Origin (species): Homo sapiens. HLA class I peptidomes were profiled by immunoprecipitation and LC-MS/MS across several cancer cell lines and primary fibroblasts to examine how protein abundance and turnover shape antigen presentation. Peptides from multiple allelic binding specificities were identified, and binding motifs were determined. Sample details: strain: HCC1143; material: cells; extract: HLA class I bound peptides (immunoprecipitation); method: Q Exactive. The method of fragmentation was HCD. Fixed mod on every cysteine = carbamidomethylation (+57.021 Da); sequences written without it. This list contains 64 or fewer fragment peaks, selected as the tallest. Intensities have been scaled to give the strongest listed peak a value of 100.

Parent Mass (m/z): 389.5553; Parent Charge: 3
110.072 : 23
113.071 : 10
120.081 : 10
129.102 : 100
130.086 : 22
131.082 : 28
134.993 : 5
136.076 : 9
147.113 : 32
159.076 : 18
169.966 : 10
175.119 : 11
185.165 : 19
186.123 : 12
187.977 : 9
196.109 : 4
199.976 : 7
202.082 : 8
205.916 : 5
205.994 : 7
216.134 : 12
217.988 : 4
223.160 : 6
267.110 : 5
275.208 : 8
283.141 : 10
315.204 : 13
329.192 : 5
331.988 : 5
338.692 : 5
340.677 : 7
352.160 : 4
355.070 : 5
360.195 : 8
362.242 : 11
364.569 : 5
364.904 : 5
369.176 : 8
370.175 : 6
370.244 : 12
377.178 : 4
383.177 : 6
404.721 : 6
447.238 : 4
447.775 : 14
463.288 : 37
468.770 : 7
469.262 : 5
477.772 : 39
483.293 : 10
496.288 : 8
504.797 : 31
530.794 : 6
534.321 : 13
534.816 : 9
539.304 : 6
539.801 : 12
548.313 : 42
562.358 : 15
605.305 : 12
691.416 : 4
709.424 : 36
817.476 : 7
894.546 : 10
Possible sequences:
1. ASNGKFVTSKK (99%)
Mass error: -1.2 ppm
Cleavages seen: 9 of 10
Source protein: Fascin (FSCN1, Q16658)
Observed mass: 1165.644 Da
Stretches of unproven order: G4-K5
Labelled peaks:
120.08,imm(F)
129.10,y1-H2O
130.09,y1-NH3
131.08,a2
147.11,y1
159.08,b2
186.12,internal GK
202.08,internal SN
216.13,internal SK
275.21,y2
362.24,y3
447.24,internal NGKF
447.78,y8++
463.29,y4
496.29,y9-NH3++
504.80,y9++
539.30,y10-H2O++
539.80,y10-NH3++
548.31,y10++
562.36,y5
605.31,b6
691.42,y6-H2O
709.42,y6
894.55,y8